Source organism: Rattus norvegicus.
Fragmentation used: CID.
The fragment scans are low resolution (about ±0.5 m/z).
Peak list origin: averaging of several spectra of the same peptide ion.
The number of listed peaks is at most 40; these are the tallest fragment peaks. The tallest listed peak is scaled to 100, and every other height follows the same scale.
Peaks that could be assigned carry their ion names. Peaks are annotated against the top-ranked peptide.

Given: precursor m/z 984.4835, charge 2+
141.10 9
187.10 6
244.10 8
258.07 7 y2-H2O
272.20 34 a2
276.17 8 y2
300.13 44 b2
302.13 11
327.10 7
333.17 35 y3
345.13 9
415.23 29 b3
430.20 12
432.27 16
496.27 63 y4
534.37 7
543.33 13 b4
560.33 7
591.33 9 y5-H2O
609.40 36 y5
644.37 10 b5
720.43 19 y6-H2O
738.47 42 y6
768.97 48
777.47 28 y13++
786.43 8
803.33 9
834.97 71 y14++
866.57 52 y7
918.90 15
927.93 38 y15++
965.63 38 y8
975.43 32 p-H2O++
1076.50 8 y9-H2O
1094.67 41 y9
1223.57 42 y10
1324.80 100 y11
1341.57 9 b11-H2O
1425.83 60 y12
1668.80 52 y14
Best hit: LWDQTTEEVKEIYGEK, probability 0.99
Mods: none
Monoisotopic mass: 1966.9524 Da
Bonds covered: 14 of 15
Stretches of unproven order: E15-K16